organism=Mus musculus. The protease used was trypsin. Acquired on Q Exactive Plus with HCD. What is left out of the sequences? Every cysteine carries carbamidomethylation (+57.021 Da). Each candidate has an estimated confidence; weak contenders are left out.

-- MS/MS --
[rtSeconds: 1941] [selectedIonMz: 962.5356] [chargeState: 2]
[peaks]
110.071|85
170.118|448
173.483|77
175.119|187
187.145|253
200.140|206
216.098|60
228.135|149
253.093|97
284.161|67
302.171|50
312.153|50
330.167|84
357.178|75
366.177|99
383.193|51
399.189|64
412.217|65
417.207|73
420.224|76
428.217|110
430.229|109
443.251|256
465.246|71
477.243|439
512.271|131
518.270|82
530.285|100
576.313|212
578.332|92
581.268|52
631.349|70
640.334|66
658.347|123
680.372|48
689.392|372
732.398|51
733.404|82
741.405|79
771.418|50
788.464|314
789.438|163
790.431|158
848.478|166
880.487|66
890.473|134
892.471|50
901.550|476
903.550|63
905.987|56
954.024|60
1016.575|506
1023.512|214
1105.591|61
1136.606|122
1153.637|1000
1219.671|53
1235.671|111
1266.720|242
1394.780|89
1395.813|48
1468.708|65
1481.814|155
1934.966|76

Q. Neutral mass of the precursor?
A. (m/z − 1.00728) × 2 = 1923.057 Da.

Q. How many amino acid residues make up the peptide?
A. It has 17 residues.

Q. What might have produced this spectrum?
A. LDK(hib)SQIHDIVLVGGSTR
Reliability: 90%

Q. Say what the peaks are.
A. Imm-H (110.07), y1 (175.12), int SQ (216.10), int HD (253.09), int K(hib)S-H2O (284.16), int K(hib)S (302.17), int DK(hib) (330.17), int IHD (366.18), int K(hib)SQ-H2O (412.22), y4 (420.22), int K(hib)SQ (430.23), b3 (443.25), int HDIV (465.25), y5 (477.24), b4-H2O (512.27), b4 (530.29), y6 (576.31), b5-H2O (640.33), b5 (658.35), y7 (689.39), y14-H2O^2 (732.40), y14^2 (741.41), b6 (771.42), y8 (788.46), y15^2 (848.48), b7-H2O (890.47), y9 (901.55), y16^2 (905.99), prec-NH3^2 (954.02), y10 (1016.58), b8 (1023.51), b9 (1136.61), y11 (1153.64), b10 (1235.67), y12 (1266.72), y13 (1394.78), y14 (1481.81)